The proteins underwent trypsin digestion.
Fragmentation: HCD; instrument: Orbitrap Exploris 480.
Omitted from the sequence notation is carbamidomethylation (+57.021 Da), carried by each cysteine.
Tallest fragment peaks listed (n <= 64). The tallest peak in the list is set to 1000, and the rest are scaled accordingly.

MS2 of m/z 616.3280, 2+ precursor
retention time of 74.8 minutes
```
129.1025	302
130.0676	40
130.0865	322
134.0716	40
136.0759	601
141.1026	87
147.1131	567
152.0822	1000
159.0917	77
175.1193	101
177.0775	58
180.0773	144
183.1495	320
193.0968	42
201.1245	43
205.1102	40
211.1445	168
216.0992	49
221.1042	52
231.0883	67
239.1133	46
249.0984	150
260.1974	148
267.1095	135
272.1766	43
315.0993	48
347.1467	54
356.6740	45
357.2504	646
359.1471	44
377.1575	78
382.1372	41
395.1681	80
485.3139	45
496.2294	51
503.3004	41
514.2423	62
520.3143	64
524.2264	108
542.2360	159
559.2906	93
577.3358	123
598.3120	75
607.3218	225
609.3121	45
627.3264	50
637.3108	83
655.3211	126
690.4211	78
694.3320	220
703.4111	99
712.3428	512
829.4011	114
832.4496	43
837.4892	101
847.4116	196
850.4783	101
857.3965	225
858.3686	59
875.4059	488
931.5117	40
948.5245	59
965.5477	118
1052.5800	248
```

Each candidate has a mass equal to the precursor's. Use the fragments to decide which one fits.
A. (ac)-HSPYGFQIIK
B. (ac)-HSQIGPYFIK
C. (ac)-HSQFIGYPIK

C, which is (ac)-HSQFIGYPIK. A count of matched b and y ions gives 6 for A, 8 for B and 17 for C.

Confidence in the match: highly likely
Peak assignments:
ion	m/z
a_1	152.0822
y_3	357.2504
imm Y	136.0759
y_1	147.1131
b_6	712.3428
b_7	875.4059
y_1-NH3	130.0865
PI-CO internal	183.1495
y_1-H2O	129.1025
y_9	1052.5800
b_7-H2O	857.3965
precursor-H2O++	607.3218
b_6-H2O	694.3320
a_7	847.4116
PI internal	211.1445
b_4	542.2360
b_2-H2O	249.0984
y_2	260.1974
b_1	180.0773
b_2	267.1095
b_5	655.3211
y_5	577.3358
y_8	965.5477
b_4-H2O	524.2264
y_7	837.4892
b_5-H2O	637.3108
b_3	395.1681
y_6	690.4211
b_3-H2O	377.1575
y_4	520.3143
a_4	514.2423
y_8-NH3	948.5245
a_5	627.3264
SQ internal	216.0992
a_2	239.1133
b_6++	356.6740